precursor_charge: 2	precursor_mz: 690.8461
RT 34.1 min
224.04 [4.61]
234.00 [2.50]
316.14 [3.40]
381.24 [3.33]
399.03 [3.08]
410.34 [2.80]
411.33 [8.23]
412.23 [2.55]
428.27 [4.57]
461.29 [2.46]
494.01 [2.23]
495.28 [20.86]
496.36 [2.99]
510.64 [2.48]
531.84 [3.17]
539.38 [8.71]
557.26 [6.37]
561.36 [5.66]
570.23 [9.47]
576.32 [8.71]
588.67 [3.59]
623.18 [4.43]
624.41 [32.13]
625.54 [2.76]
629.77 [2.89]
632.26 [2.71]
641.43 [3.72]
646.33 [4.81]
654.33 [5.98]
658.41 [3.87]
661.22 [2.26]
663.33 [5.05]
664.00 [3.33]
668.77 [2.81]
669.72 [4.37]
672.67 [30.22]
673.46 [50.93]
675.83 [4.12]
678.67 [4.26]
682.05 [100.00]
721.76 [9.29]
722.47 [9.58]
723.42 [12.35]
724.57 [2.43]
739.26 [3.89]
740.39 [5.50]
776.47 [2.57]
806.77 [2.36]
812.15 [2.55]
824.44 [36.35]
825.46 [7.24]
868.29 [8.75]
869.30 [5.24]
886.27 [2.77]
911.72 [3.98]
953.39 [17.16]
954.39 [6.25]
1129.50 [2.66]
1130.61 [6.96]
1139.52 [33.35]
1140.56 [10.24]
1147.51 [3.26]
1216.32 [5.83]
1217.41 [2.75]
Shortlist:
* QLWETVENFSK (confidence 99%)
Modified residues: none; Elemental formula: C63H93N15O20; Matched intensity: 63%; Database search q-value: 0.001; Source protein: Fatty acyl CoA synthetase, putative (Tb10.70.4200, Q38BS1); Position in protein: 127-137; Organism: Trypanosoma brucei; Precursor neutral mass: 1379.678 Da; Stretches of unproven order: Q1-L2, S10-K11
Assignments: y3 = 381.24, y4 = 495.28, y5 = 624.41, y6 = 723.42, y7 = 824.44, y8 = 953.39, y9 = 1139.52, y9++ = 570.23, b3 = 428.27, b4 = 557.26, b5 = 658.41, b9 = 1147.51, b3-H2O = 410.34, b3-NH3 = 411.33, b4-H2O = 539.38, b6-NH3 = 740.39, b7-H2O = 868.29, b9-H2O = 1129.50, b9-NH3 = 1130.61, p-H2O++ = 682.05, b3-NH3 isotope = 412.23, y4 isotope = 496.36, y5 isotope = 625.54, y6 isotope = 724.57, y7 isotope = 825.46, b7-H2O isotope = 869.30, y8 isotope = 954.39, y9 isotope = 1140.56

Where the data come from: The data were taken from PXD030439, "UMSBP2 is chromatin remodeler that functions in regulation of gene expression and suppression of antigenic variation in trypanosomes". Species: Trypanosoma brucei. Experimental condition: material: cell lysate; treatment: affinity pull-down with TbUMSBP2 bait; extract: high-salt eluate, SDS-PAGE gel band, tryptic digest. Proteins were digested with trypsin. Instrument = LTQ Orbitrap; fragmentation = CID. Expect fragment mass errors of up to 0.5 m/z.